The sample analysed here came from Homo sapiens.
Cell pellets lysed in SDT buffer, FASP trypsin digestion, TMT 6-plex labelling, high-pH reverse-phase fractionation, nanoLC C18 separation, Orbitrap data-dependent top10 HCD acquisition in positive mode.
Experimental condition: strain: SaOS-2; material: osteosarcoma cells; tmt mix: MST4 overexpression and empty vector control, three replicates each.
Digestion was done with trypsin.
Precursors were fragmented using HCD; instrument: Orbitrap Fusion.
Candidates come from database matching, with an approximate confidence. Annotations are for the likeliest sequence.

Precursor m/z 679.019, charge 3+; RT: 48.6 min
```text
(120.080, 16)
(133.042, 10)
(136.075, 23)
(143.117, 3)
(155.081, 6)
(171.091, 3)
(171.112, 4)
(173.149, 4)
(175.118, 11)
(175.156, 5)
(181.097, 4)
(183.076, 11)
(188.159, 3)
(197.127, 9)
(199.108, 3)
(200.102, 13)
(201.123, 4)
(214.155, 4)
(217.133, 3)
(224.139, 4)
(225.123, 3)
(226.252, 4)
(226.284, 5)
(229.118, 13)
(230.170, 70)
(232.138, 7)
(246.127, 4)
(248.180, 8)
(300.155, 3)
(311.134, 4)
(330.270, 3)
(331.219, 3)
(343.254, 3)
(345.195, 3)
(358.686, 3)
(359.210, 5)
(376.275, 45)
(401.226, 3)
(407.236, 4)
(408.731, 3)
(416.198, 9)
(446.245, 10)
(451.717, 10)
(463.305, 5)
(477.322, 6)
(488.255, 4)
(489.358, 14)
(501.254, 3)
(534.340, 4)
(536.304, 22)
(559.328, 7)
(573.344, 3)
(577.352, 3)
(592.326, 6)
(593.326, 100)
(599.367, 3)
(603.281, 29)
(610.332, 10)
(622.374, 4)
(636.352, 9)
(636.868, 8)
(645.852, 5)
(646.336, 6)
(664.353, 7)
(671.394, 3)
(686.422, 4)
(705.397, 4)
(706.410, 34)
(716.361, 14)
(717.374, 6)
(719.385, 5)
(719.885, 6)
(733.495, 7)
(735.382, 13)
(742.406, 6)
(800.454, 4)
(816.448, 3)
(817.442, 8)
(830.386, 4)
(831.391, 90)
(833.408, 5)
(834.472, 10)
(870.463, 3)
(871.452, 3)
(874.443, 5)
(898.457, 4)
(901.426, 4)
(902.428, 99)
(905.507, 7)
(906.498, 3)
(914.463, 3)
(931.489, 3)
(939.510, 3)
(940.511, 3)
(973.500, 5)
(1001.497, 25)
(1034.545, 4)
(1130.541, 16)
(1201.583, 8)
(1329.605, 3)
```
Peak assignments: 133.042 (Imm-C(cam)), 143.117 (internal AV-CO), 171.112 (internal AV), 200.102 (internal AQ), 201.123 (internal DL-CO), 229.118 (internal DL), 230.170 (cleaved tag), 300.155 (internal LDA), 331.219 (a1), 345.195 (y4-NH3++), 359.210 (b1), 376.275 (y1), 488.255 (b2), 536.304 (y2), 593.326 (y3), 603.281 (b3), 706.410 (y4), 716.361 (b4), 817.442 (y5-NH3), 831.391 (b5), 834.472 (y5), 902.428 (b6), 905.507 (y6), 973.500 (a7), 1001.497 (b7), 1034.545 (y7), 1130.541 (b8), 1201.583 (b9)
Top candidate: [+229.1629]-EEDLDAVEAQIGC[+57.0215]K[+229.1629], 99%
Modified residues: a TMT 6/10/11-plex tag on the N-terminus, carbamidomethylation on C13 and a TMT 6/10/11-plex tag on K14
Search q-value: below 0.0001
Protein match: F-box only protein 3 (FBXO3, Q9UK99)
Location: 124-137
Observed mass: 2034.035 Da
Order not fixed by the main ion series: none